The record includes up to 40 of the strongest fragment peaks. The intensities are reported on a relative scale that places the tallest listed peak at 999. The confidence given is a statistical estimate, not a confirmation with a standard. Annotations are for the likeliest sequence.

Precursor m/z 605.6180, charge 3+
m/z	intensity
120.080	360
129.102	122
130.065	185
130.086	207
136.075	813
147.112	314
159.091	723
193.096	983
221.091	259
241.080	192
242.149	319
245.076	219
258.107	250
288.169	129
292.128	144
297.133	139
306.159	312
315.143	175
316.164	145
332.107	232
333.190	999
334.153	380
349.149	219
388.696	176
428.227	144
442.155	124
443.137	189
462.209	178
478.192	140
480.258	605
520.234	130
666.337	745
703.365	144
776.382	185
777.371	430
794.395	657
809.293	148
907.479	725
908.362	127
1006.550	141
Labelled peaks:
y1 +K 147.112
y2 +W 333.190
y3 +F 480.258
y4 +W 666.337
y5 +Q 794.395
y6 +I 907.479
y7 +V 1006.550
b2 +GY 221.091
b3 +Q 349.149
b4 +E 478.192
b7 +SDE 809.293
b8 +V 908.362
y1-H2O 129.102
y1-NH3 130.086
y2-NH3 316.164
y5-NH3 777.371
a2 193.096
int(IQ) 242.149
int(DE) 245.076
int(QE) 258.107
int(YQ) 292.128
int(WF-CO) 306.159
int(QW) 315.143
int(ESD) 332.107
int(WF) 334.153
int(IQW) 428.227
int(QWF) 462.209
int(WFW) 520.234
immonium F 120.080
immonium Y 136.075
immonium W 159.091
Ranking:
  GYQESDEVIQWFWK [0.99]
Modifications: none; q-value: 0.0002; Organism: Saccharomyces cerevisiae; Measured neutral mass: 1813.832 Da; Order not fixed by the main ion series: G1-Y2, S5-E7

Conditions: In terms of species, the sample is from Saccharomyces cerevisiae. Sample conditions: strain: BY4742 derivative; material: purified oligosaccharyltransferase complex; genotype: OST3 complex only (ost6 deletion, OST3 overexpression, OST4-1D4 tag); extract: tryptic peptides, EndoH deglycosylated. The enzyme used for digestion was trypsin. Instrument: Q Exactive; fragmentation: HCD.